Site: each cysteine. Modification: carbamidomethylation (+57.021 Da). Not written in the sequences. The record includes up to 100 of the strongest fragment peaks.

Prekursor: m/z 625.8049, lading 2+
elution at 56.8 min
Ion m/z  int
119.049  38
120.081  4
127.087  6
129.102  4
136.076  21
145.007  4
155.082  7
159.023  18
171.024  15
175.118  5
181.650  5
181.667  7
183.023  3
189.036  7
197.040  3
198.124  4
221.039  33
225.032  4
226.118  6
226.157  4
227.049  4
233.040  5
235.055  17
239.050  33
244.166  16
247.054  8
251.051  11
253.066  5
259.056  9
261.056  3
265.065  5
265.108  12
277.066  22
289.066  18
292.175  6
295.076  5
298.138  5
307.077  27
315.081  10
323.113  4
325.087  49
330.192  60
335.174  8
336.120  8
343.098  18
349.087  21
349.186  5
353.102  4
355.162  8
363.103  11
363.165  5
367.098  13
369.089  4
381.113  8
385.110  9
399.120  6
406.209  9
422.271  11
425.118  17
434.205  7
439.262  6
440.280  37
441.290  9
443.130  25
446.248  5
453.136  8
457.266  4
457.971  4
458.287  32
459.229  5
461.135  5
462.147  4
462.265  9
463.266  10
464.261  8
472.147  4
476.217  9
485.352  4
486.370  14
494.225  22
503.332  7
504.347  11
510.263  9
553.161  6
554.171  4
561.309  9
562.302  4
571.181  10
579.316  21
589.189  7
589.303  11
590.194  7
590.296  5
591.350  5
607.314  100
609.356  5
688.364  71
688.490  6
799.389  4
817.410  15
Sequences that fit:
  [Gln->pyro-Glu]-QPGPAEPELSSR 0.90
Modified residues: cyclisation to pyroglutamate on the N-terminus
Elemental formula: C53H83N15O20
Calculated monoisotopic mass: 1249.5939 Da
Error: +1.1 ppm
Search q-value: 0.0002
Taxon: Mycobacterium tuberculosis
Precursor neutral mass: 1249.595 Da
Order not fixed by the main ion series: Q1-P4, P7-E8
Peak labels: y1 at 175.12 | a4 at 335.17 | y3 at 349.19 | b4 at 363.17 | a5 at 406.21 | b5 at 434.21 | y4 at 462.27 | y6 at 688.36 | y7-H2O at 799.39 | y7 at 817.41

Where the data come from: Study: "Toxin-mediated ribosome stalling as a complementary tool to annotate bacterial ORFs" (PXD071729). Sampled organism(s): Mycobacterium tuberculosis H37Rv. For digestion, trypsin was used. Spectrometer: Orbitrap Eclipse.